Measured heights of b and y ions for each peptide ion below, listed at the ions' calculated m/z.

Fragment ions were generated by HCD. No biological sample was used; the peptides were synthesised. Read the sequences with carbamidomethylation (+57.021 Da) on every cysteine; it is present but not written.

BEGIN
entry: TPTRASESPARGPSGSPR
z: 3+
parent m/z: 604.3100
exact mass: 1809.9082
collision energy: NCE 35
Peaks
1. 175.119 , 154 y(1)
2. 199.108 , 48 b(2)
3. 272.172 , 65 y(2)
4. 300.155 , 18 b(3)
5. 300.659 , 73 y(6)++
6. 329.169 , 29 y(7)++
7. 359.204 , 12 y(3)
8. 372.188 , 21 b(7)++
9. 407.220 , 25 y(8)++
10. 415.704 , 44 b(8)++
11. 416.225 , 42 y(4)
12. 442.738 , 16 y(9)++
13. 456.257 , 48 b(4)
14. 464.230 , 21 b(9)++
15. 491.265 , 62 y(10)++
16. 499.749 , 12 b(10)++
17. 503.257 , 51 y(5)
18. 534.781 , 999 y(11)++
19. 577.799 , 279 b(11)++
20. 599.302 , 306 y(12)++
21. 600.310 , 197 y(6)
22. 606.310 , 70 b(12)++
23. 614.326 , 18 b(6)
24. 642.818 , 156 y(13)++
25. 657.331 , 421 y(7)
26. 678.337 , 322 y(14)++
27. 698.352 , 16 b(14)++
28. 726.863 , 69 b(15)++
29. 743.368 , 264 b(7)
30. 756.387 , 139 y(15)++
31. 770.379 , 300 b(16)++
32. 818.906 , 29 b(17)++
33. 830.400 , 114 b(8)
34. 998.490 , 28 b(10)
END

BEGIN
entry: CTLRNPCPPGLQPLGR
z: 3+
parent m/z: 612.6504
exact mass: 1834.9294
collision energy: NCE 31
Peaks
1. 175.119 , 123 y(1)
2. 262.086 , 42 b(2)
3. 323.160 , 129 b(5)++
4. 371.687 , 120 b(6)++
5. 419.251 , 217 y(8)++
6. 442.277 , 258 y(4)
7. 451.702 , 77 b(7)++
8. 467.777 , 886 y(9)++
9. 500.229 , 31 b(8)++
10. 531.271 , 34 b(4)
11. 570.336 , 101 y(5)
12. 645.314 , 409 b(5)
13. 731.391 , 83 y(13)++
14. 740.441 , 347 y(7)
15. 787.933 , 47 y(14)++
16. 837.494 , 666 y(8)
17. 902.397 , 506 b(7)
18. 934.547 , 999 y(9)
END

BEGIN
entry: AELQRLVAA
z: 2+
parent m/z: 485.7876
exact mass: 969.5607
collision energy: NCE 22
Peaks
1. 161.092 , 795 y(2)
2. 201.087 , 409 b(2)
3. 260.160 , 65 y(3)
4. 299.669 , 20 b(5)++
5. 314.171 , 82 b(3)
6. 356.211 , 239 b(6)++
7. 373.245 , 16 y(4)
8. 385.748 , 269 y(7)++
9. 405.745 , 457 b(7)++
10. 441.264 , 433 b(8)++
11. 442.230 , 21 b(4)
12. 450.269 , 26 y(8)++
13. 529.346 , 118 y(5)
14. 598.331 , 72 b(5)
15. 657.404 , 245 y(6)
16. 711.415 , 313 b(6)
17. 770.488 , 471 y(7)
18. 810.483 , 999 b(7)
19. 881.520 , 95 b(8)
20. 899.531 , 15 y(8)
END

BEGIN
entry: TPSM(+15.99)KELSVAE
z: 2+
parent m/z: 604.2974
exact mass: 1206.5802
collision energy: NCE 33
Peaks
1. 148.060 , 716 y(1)
2. 199.108 , 164 b(2)
3. 219.098 , 999 y(2)
4. 286.140 , 36 b(3)
5. 318.166 , 37 y(3)
6. 345.660 , 27 b(6)++
7. 402.202 , 45 b(7)++
8. 405.198 , 21 y(4)
9. 433.175 , 63 b(4)
10. 445.718 , 111 b(8)++
11. 495.252 , 65 b(9)++
12. 505.247 , 5 y(9)++
13. 518.282 , 9 y(5)
14. 530.771 , 40 b(10)++
15. 553.774 , 139 y(10)++
16. 561.270 , 48 b(5)
17. 690.313 , 80 b(6)
18. 775.420 , 57 y(7)
19. 803.397 , 90 b(7)
20. 890.429 , 162 b(8)
21. 922.455 , 16 y(8)
22. 989.497 , 124 b(9)
23. 1009.487 , 47 y(9)
24. 1060.534 , 29 b(10)
25. 1106.540 , 8 y(10)
END

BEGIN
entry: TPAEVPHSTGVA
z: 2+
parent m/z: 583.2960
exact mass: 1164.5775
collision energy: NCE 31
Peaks
1. 189.123 , 77 y(2)
2. 199.108 , 492 b(2)
3. 246.145 , 20 y(3)
4. 270.145 , 269 b(3)
5. 347.193 , 46 y(4)
6. 366.687 , 100 b(7)++
7. 399.187 , 333 b(4)
8. 410.203 , 148 b(8)++
9. 434.225 , 45 y(5)
10. 460.727 , 62 b(9)++
11. 484.246 , 9 y(10)++
12. 489.238 , 559 b(10)++
13. 498.256 , 218 b(5)
14. 532.772 , 993 y(11)++
15. 538.772 , 206 b(11)++
16. 571.283 , 141 y(6)
17. 595.309 , 24 b(6)
18. 668.336 , 999 y(7)
19. 732.367 , 90 b(7)
20. 767.405 , 317 y(8)
21. 819.400 , 51 b(8)
22. 896.447 , 298 y(9)
23. 920.447 , 15 b(9)
24. 967.484 , 622 y(10)
25. 977.469 , 131 b(10)
26. 1064.537 , 82 y(11)
27. 1076.537 , 23 b(11)
END